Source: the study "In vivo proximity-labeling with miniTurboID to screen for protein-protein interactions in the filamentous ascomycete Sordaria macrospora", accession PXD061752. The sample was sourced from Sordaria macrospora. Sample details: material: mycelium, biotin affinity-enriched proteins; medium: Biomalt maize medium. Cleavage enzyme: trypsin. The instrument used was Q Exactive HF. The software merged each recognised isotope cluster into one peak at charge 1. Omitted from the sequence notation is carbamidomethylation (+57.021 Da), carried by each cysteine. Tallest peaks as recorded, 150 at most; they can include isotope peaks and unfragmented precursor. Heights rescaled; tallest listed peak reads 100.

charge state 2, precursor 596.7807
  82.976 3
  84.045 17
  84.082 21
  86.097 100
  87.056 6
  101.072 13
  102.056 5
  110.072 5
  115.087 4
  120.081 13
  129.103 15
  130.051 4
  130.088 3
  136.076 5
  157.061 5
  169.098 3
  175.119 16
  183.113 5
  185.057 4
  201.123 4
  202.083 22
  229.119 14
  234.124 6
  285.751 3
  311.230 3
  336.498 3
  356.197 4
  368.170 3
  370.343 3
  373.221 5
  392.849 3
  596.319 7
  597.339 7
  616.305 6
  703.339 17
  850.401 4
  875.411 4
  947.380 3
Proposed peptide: IDNFSENPTR
Confidence: 99%
Calculated monoisotopic mass: 1191.5520 Da; Mass error: -4.3 ppm; Share of listed intensity explained: 57%; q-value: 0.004; Source protein: Nucleolar protein 56 (SMACR_07471, A0A8S8ZJP1); Location: 392-401; Organism: Sordaria macrospora; Measured neutral mass: 1191.547 Da
Assigned peaks: immonium E-H2O at 84.05, immonium L/I at 86.10, immonium N at 87.06, immonium E at 102.06, immonium F at 120.08, y1 at 175.12, a2 at 201.12, b2 at 229.12, y3-NH3 at 356.20, y3 at 373.22, y5 at 616.31, y6 at 703.34, y7 at 850.40